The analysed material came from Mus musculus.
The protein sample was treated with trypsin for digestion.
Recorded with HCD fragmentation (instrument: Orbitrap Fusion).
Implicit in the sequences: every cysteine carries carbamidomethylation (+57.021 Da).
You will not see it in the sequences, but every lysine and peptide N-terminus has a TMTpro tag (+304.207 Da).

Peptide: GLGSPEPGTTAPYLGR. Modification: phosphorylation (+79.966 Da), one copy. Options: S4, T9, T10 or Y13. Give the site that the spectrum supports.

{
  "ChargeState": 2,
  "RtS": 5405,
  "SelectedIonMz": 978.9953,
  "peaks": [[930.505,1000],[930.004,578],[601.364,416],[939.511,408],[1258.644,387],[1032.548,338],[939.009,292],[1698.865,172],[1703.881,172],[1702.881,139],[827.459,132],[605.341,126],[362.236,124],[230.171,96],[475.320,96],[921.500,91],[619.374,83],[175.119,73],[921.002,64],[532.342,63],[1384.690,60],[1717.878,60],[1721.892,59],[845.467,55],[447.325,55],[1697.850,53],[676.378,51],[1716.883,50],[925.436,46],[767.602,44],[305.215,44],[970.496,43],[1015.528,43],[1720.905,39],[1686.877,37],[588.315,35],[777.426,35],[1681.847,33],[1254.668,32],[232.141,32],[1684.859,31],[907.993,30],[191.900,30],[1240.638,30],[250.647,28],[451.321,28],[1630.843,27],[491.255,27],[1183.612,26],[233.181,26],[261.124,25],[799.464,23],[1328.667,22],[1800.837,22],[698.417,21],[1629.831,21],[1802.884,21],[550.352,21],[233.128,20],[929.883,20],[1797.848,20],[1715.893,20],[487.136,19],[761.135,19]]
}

There is a fit between b6+ at 925.436, y10+ at 1032.548 and y12+ at 1258.644 and S4, and none between b6+ at 925.436, y10+ at 1032.548 and y12+ at 1258.644 and T9. b6+ at 925.436, y10+ at 1032.548 and y12+ at 1258.644 will fit S4 but will not fit T10. The site that agrees with y5+ at 605.341, y10+ at 1032.548 and y12+ at 1258.644 is S4 and not Y13. The modification is placed on S4, which gives GLGS[Phospho]PEPGTTAPYLGR.

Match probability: 0.99
Matched peaks: 175.12 [y1+]; 232.14 [y2+]; 605.34 [y5+]; 676.38 [y6+]; 777.43 [y7+]; 1032.55 [y10+]; 1258.64 [y12+]; 362.24 [b1+]; 475.32 [b2+]; 532.34 [b3+]; 925.44 [b6+]; 588.32 [y5-NH3+]; 1015.53 [y10-NH3+]; 1240.64 [y12-H2O+]; 1384.69 [y14-H3PO4+]; 601.36 [b4-H3PO4+]; 698.42 [b5-H3PO4+]; 827.46 [b6-H3PO4+]; 1254.67 [b11-H3PO4+]; 447.33 [a2+]; 930.00 [prec-H3PO4++]; 233.13 [internal PY-CO]; 261.12 [internal PY]; 305.22 [intact tag]; 930.51 [prec-H3PO4++ isotope]